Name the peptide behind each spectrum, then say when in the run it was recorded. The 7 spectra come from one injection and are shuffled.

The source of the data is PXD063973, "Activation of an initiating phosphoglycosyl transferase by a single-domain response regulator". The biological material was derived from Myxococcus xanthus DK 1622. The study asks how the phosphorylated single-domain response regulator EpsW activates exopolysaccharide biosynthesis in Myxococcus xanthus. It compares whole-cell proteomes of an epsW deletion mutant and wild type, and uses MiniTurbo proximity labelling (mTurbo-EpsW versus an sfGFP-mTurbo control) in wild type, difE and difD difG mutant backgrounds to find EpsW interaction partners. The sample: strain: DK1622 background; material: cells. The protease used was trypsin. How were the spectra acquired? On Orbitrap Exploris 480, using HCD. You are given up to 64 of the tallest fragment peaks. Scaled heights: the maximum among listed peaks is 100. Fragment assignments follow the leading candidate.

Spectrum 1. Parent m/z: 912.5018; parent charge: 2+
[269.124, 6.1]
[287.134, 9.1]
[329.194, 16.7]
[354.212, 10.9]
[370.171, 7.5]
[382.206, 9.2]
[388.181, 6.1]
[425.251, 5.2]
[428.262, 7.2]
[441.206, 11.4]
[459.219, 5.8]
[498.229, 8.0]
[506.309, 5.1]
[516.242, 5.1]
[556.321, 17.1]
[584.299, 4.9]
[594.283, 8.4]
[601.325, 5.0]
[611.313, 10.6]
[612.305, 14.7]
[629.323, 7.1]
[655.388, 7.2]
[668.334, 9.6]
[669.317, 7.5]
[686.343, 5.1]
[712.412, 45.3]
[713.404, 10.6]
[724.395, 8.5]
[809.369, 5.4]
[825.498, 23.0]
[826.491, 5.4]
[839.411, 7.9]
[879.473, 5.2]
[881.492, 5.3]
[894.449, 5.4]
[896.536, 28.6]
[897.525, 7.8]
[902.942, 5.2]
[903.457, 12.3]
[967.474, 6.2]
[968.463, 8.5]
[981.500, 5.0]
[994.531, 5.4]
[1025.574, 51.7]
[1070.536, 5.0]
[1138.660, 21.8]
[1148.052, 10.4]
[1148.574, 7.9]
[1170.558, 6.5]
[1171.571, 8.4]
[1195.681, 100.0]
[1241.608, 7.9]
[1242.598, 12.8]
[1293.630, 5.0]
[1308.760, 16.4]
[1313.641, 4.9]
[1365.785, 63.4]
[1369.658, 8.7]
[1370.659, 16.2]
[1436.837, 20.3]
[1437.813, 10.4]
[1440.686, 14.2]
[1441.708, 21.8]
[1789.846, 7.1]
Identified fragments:
m/z 329.194: y3 +GPR
m/z 428.262: y4 +V
m/z 556.321: y5 +Q
m/z 655.388: y6 +V
m/z 712.412: y7 +G
m/z 825.498: y8 +L
m/z 896.536: y9 +A
m/z 1025.574: y10 +E
m/z 1138.660: y11 +L
m/z 1195.681: y12 +G
m/z 1308.760: y13 +L
m/z 1365.785: y14 +G
m/z 1436.837: y15 +A
m/z 287.134: b3 +TAN
m/z 388.181: b4 +T
m/z 459.219: b5 +A
m/z 516.242: b6 +G
m/z 629.323: b7 +L
m/z 686.343: b8 +G
m/z 269.124: b3-H2O
m/z 370.171: b4-H2O
m/z 441.206: b5-H2O
m/z 498.229: b6-H2O
m/z 611.313: b7-H2O
m/z 612.305: b7-NH3
m/z 668.334: b8-H2O
m/z 669.317: b8-NH3
m/z 981.500: b11-H2O
m/z 382.206: QVGP internal
Candidate sequences:
1) TANTAGLGLEALGVQVGPR, probability 99%
RT (min): 31.5

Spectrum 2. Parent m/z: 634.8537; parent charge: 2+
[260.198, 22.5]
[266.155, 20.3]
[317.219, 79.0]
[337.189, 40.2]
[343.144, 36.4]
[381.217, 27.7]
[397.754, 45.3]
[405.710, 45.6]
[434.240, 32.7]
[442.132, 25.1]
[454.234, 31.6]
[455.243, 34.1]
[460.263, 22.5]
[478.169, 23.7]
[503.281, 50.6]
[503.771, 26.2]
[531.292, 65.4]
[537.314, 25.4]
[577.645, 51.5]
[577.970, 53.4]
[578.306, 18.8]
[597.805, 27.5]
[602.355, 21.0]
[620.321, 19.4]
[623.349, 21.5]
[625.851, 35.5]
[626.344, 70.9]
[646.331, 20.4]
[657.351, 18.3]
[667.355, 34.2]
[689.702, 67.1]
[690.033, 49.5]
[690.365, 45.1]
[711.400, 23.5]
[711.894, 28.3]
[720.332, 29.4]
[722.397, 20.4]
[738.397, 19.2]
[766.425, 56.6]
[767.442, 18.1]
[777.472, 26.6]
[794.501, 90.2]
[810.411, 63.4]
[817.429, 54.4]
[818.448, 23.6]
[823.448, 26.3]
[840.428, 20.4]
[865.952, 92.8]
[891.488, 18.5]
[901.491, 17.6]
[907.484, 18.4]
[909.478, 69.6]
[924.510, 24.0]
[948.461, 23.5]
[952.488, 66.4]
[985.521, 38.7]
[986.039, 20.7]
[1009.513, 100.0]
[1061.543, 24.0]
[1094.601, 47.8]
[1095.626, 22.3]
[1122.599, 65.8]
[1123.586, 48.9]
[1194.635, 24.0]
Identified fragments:
m/z 260.198: y2 +LK
m/z 317.219: y3 +G
m/z 503.281: y5 +GE
m/z 602.355: y6 +V
m/z 667.355: b5
m/z 766.425: b6 +V
m/z 823.448: b7 +G
m/z 952.488: b8 +E
m/z 1009.513: b9 +G
m/z 1122.599: b10 +L
m/z 1094.601: y10-H2O
m/z 625.851: p-H2O 2+
m/z 626.344: p-NH3 2+
Candidate sequences:
1) RYTFVVGEGLK, probability 99%
RT (min): 22.4

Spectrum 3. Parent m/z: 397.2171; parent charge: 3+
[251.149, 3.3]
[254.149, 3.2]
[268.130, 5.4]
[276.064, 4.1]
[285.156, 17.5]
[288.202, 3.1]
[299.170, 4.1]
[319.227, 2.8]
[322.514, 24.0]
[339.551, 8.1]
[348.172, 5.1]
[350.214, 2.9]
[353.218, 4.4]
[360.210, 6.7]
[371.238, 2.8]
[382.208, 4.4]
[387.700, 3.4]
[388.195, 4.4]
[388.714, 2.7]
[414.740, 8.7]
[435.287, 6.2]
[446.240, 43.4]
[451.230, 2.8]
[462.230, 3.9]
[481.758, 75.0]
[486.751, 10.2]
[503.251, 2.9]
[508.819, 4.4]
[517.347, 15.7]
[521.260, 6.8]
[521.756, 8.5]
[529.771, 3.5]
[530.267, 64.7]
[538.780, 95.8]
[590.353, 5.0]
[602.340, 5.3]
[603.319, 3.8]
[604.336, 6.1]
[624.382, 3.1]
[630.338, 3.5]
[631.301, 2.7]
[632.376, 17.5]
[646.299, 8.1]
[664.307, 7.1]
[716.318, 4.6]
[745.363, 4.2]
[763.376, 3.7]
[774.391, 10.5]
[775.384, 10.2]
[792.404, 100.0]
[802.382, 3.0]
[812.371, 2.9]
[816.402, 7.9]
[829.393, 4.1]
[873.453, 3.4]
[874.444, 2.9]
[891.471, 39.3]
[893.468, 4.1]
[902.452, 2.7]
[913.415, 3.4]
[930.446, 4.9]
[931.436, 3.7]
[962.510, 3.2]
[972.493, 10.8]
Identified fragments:
m/z 517.347: y4
m/z 632.376: y5 +D
m/z 792.404: y6 +C[+57.0215]
m/z 891.471: y7 +V
m/z 446.240: y7 2+
m/z 962.510: y8 +A
m/z 481.758: y8 2+
m/z 538.780: y9 2+ +N
m/z 299.170: b3 +INA
m/z 829.393: b7
m/z 774.391: y6-H2O
m/z 775.384: y6-NH3
m/z 387.700: y6-H2O 2+
m/z 388.195: y6-NH3 2+
m/z 874.444: y7-NH3
m/z 529.771: y9-H2O 2+
m/z 530.267: y9-NH3 2+
m/z 812.371: b7-NH3
m/z 276.064: C[+57.0215]D internal
m/z 285.156: NAV internal
m/z 371.238: RLT internal
Candidate sequences:
1) INAVC[+57.0215]DRLTK, probability 99%
RT (min): 13.4

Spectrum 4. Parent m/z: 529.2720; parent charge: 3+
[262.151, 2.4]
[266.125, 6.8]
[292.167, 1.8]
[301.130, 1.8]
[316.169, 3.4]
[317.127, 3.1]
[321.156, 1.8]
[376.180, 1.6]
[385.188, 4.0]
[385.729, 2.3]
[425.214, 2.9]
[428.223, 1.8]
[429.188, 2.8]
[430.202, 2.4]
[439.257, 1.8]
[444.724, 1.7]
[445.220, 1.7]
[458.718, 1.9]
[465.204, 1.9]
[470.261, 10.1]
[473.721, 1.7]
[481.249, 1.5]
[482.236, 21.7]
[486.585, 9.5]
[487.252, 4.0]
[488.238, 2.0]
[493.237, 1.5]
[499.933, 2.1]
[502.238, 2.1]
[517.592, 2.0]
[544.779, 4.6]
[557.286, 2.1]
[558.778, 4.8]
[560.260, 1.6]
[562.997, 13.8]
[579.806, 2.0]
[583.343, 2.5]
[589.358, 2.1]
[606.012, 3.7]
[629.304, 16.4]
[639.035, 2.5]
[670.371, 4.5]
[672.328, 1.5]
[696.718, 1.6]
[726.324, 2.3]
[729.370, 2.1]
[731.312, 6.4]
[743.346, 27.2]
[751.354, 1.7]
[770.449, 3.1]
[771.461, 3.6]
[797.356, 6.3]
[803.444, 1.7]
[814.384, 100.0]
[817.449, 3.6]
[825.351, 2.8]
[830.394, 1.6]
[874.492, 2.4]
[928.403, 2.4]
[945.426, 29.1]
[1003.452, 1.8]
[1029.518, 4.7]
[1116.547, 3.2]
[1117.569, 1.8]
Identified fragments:
m/z 470.261: y4
m/z 583.343: y5 +L
m/z 670.371: y6 +S
m/z 817.449: y7 +F
m/z 1029.518: y9 +PD
m/z 729.370: y12 2+ +HYK
m/z 486.585: y12 3+
m/z 266.125: b3 +GAH
m/z 429.188: b4 +Y
m/z 557.286: b5 +K
m/z 385.188: b7 2+ +PD
m/z 458.718: b8 2+ +F
m/z 1003.452: b9 +S
m/z 502.238: b9 2+
m/z 1116.547: b10 +L
m/z 558.778: b10 2+
m/z 751.354: b7-H2O
m/z 376.180: b7-H2O 2+
m/z 493.237: b9-H2O 2+
Candidate sequences:
1) GAHYKPDFSLPEPK, probability 99%
RT (min): 20.4

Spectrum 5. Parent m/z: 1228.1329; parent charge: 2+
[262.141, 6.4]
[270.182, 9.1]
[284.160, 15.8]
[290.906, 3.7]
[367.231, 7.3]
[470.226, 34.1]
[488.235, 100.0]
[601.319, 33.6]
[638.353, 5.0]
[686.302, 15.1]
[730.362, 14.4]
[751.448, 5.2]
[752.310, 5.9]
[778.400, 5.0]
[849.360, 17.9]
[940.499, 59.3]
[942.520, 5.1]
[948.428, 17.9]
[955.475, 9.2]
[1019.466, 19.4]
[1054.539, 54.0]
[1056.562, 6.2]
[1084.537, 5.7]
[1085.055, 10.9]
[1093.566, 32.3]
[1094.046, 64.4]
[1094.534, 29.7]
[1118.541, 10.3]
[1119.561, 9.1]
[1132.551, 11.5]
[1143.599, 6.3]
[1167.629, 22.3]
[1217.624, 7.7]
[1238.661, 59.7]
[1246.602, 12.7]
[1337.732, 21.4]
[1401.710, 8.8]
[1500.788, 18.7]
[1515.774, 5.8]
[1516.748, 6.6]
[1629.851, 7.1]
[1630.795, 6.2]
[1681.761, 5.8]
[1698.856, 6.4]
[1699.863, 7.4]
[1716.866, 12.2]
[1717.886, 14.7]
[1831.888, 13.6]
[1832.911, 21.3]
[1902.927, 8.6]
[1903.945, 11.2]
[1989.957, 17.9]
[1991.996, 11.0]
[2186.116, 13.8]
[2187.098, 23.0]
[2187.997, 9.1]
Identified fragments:
m/z 262.141: y2 +DK
m/z 488.235: y4 +PE
m/z 601.319: y5 +L
m/z 730.362: y6 +E
m/z 940.499: y8 +PI
m/z 1054.539: y9 +N
m/z 1167.629: y10 +L
m/z 1238.661: y11 +A
m/z 1337.732: y12 +V
m/z 1500.788: y13 +Y
m/z 1629.851: y14 +E
m/z 1716.866: y15 +S
m/z 1831.888: y16 +D
m/z 1902.927: y17 +A
m/z 1989.957: y18 +S
m/z 2186.116: y20 +PV
m/z 1093.566: y20 2+
m/z 270.182: b3 +GLV
m/z 367.231: b4 +P
m/z 955.475: b10
m/z 1118.541: b11 +Y
m/z 1217.624: b12 +V
m/z 1401.710: b14 +AL
m/z 1515.774: b15 +N
m/z 470.226: y4-H2O
m/z 1698.856: y15-H2O
m/z 1699.863: y15-NH3
m/z 1084.537: y20-H2O 2+
m/z 1085.055: y20-NH3 2+
m/z 284.160: PVS internal
m/z 1903.945: y17 isotope
Candidate sequences:
1) GLVPVSADSEYVALNPIELPEDK, probability 99%
RT (min): 35.6

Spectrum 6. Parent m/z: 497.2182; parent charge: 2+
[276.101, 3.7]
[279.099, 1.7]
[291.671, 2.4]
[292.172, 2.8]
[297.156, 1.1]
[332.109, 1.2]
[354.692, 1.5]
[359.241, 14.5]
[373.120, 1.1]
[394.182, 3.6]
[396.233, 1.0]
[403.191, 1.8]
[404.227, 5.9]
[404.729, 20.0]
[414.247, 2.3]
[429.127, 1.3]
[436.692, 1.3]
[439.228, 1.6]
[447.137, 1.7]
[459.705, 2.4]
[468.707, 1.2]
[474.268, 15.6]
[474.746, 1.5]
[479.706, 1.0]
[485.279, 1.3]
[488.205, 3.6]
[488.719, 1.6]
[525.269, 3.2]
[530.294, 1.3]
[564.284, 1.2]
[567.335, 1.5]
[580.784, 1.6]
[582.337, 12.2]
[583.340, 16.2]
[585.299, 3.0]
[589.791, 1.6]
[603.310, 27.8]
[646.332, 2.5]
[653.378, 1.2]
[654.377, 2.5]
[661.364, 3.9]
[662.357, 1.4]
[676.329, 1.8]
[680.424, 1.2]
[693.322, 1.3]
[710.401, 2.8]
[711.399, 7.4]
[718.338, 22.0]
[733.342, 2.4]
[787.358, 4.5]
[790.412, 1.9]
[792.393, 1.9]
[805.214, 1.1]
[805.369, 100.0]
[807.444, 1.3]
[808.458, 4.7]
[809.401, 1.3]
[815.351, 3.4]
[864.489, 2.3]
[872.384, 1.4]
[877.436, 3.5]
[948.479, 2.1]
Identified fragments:
m/z 359.241: y3 +LAR
m/z 474.268: y4 +D
m/z 603.310: y5 +E
m/z 718.338: y6 +D
m/z 805.369: y7 +S
m/z 403.191: y7 2+
m/z 468.707: y8 2+ +M
m/z 276.101: b3 +GMS
m/z 585.299: y5-H2O
m/z 787.358: y7-H2O
m/z 394.182: y7-H2O 2+
m/z 459.705: y8-H2O 2+
m/z 373.120: b4-H2O
m/z 332.109: SDE internal
m/z 447.137: SDED internal
Candidate sequences:
1) GMSDEDLAR, probability 99%
Likely co-fragmented peptide: LAPGAPAPAAR (2+), giving y4 414.247, y6 582.337, y7 653.378, y9 807.444
RT (min): 13.0

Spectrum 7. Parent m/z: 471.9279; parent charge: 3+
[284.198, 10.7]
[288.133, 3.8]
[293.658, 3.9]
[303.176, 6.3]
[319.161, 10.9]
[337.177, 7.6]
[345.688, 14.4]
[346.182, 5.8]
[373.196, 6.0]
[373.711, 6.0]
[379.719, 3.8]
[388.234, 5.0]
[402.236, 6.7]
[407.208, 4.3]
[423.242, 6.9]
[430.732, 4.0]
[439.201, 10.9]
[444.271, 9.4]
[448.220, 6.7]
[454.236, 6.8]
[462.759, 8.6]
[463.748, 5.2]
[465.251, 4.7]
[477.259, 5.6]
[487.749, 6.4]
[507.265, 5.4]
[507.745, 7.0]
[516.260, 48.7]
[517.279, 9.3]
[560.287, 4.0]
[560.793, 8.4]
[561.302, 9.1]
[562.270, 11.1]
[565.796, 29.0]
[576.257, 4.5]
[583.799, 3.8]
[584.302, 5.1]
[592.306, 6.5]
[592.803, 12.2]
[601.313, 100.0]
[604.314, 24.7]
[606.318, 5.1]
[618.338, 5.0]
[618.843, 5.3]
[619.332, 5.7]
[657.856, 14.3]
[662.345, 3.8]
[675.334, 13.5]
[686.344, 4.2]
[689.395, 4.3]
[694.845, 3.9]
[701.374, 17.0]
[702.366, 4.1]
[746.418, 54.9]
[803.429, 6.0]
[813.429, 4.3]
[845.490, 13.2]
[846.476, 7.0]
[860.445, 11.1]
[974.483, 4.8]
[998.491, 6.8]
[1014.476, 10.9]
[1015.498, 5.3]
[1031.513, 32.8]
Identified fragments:
m/z 319.161: y3 +DGK
m/z 576.257: y5 +QE
m/z 675.334: y6 +V
m/z 803.429: y7 +K
m/z 860.445: y8 +G
m/z 430.732: y8 2+
m/z 974.483: y9 +N
m/z 487.749: y9 2+
m/z 1031.513: y10 +G
m/z 516.260: y10 2+
m/z 565.796: y11 2+ +V
m/z 601.313: y12 2+ +A
m/z 657.856: y13 2+ +I
m/z 284.198: b3 +VIA
m/z 1014.476: y10-NH3
m/z 507.745: y10-NH3 2+
m/z 592.306: y12-H2O 2+
m/z 592.803: y12-NH3 2+
Candidate sequences:
1) VIAVGNGKVQEDGK, probability 99%
RT (min): 12.2